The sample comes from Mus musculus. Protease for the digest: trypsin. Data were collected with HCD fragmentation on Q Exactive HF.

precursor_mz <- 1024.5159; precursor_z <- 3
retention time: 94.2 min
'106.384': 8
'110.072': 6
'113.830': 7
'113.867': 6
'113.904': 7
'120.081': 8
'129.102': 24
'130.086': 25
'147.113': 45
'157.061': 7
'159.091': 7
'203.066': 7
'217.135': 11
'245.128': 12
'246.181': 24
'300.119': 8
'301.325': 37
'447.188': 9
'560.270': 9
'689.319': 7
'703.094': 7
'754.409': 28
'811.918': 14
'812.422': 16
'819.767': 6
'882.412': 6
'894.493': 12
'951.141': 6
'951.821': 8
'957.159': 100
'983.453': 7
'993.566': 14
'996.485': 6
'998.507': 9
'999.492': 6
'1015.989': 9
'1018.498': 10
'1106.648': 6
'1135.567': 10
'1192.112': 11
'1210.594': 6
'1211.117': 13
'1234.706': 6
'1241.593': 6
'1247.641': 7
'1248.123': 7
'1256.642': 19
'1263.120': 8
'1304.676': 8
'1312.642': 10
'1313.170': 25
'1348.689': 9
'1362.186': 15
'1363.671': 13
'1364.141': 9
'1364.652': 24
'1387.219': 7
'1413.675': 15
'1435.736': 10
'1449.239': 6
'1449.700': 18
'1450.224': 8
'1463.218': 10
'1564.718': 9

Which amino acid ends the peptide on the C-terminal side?
Lysine [K].

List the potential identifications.
SDPFLELYRVNDDGSEQLVYRTEVVK
P(correct): 99%
Lower-ranked matches: none in contention

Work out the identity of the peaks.
imm F 120.081, y1-18 129.102, y1-17 130.086, y1 147.113, b2 203.066, internal PF-28 217.135, internal PF 245.128, y2 246.181, b3 300.119, b4 447.188, b5 560.270, b6 689.319, y13^2 754.409, y14^2 811.918, y14^2 M+1 812.422, y7 894.493, y24^3 957.159, b17^2 983.453, y8 993.566, precursor-18^3 1018.498, y9 1106.648, y19^2 1135.567, y20^2 1192.112, y10 1234.706, y21-18^2 1247.641, y21-17^2 1248.123, y21^2 1256.642, y22-17^2 1304.676, y22^2 1313.170, b23^2 1364.141, b23^2 M+1 1364.652, b24^2 1413.675, b12 1449.700, b25^2 1463.218, b13 1564.718